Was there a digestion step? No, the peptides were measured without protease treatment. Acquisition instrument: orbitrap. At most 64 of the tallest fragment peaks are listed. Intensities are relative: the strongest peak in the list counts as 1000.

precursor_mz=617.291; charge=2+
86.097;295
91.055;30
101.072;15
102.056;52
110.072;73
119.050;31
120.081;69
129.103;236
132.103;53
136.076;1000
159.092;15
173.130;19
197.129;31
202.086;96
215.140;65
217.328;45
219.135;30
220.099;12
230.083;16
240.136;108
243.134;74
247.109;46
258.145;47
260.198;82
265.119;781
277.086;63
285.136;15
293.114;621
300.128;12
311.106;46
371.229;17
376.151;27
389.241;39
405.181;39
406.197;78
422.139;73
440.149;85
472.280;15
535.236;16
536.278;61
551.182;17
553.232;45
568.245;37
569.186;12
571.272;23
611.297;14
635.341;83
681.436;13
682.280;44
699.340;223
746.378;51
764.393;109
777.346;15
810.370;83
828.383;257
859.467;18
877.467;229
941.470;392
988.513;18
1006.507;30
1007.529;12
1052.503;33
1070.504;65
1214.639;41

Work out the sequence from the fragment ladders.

The neutral mass is 1232.567 Da for the 2+ precursor at m/z 617.291.

y series (read from the C-terminus; start 19.018, water plus a proton):
y1 132.103: +113.085 = L/I
y2 260.198: +128.095 = K
y3 389.241: +129.043 = E
y4 536.278: +147.037 = M(+15.99)
y5 699.340: +163.062 = Y
y6 828.383: +129.043 = E
y7 941.470: +113.087 = L/I
y8 1070.504: +129.034 = E
Subtract the last y ion from the whole peptide (MH+): 163.07 = Y

Reading from the N-terminal end, the b series starts at a proton (1.007):
b2 293.114: +292.107 = a gap that could be E + Y
b3 406.197: +113.083 = L/I
b4 535.236: +129.039 = E

The matching sequence is YEIEYM[Oxidation]EKI, which has a calculated mass of 1232.563 Da. The masses do not tell L from I, so that choice is not read from the ladders.

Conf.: 99%
Fragment assignments: [(136.076, "Y immonium"), (265.119, "a2+"), (293.114, "b2+"), (941.470, "y7+"), (86.097, "L/I immonium"), (828.383, "y6+"), (877.467, "y7-CH4SO+"), (699.340, "y5+"), (240.136, "internal EK-H2O"), (440.149, "internal EYM[Oxidation]"), (635.341, "y5-CH4SO+"), (810.370, "y6-H2O+"), (260.198, "y2+"), (406.197, "b3+"), (243.134, "internal EI"), (422.139, "internal EYM[Oxidation]-H2O"), (1070.504, "y8+"), (215.140, "internal EI-CO"), (277.086, "internal M[Oxidation]E"), (536.278, "y4+"), (132.103, "y1+"), (102.056, "E immonium"), (258.145, "internal EK"), (311.106, "internal YM[Oxidation]"), (553.232, "internal IEYM[Oxidation]"), (405.181, "internal M[Oxidation]EK"), (389.241, "y3+"), (568.245, "internal YM[Oxidation]EK"), (1052.503, "y8-H2O+"), (1006.507, "y8-CH4SO+"), (371.229, "y3-H2O+"), (535.236, "b4+"), (472.280, "y4-CH4SO+")]